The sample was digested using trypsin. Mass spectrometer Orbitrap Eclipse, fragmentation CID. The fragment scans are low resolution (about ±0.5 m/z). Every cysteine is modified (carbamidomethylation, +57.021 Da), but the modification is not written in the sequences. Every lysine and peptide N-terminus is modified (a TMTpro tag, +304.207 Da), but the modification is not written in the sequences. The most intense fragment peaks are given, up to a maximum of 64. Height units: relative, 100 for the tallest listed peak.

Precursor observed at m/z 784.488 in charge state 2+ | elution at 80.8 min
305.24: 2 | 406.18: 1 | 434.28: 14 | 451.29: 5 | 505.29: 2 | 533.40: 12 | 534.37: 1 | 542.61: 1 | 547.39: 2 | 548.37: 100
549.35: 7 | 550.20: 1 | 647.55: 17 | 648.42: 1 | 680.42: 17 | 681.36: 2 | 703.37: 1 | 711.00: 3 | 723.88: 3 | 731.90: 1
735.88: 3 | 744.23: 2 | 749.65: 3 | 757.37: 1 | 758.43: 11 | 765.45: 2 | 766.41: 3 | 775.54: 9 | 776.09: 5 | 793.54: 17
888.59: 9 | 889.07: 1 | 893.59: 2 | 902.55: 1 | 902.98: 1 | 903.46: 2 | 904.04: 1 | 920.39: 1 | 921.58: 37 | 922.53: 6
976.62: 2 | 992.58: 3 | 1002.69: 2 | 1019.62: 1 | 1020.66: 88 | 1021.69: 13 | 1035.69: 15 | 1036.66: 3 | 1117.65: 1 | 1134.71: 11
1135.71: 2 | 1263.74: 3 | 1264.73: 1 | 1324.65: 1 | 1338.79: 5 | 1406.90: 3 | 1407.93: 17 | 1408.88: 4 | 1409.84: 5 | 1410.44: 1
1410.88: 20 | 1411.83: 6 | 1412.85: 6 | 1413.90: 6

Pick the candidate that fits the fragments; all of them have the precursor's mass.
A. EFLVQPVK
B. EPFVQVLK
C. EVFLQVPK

Option C.

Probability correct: 0.99
Assigned peaks:
451.29  y1
548.37  y2
647.55  y3
888.59  y5
1035.69  y6
1134.71  y7
434.28  b1
533.40  b2
680.42  b3
793.54  b4
921.58  b5
1020.66  b6
758.43  y4-NH3
903.46  b5-H2O
992.58  a6
534.37  b2 iso1
549.35  y2 iso1
648.42  y3 iso1
681.36  b3 iso1
922.53  b5 iso1
1021.69  b6 iso1
1036.66  y6 iso1
1135.71  y7 iso1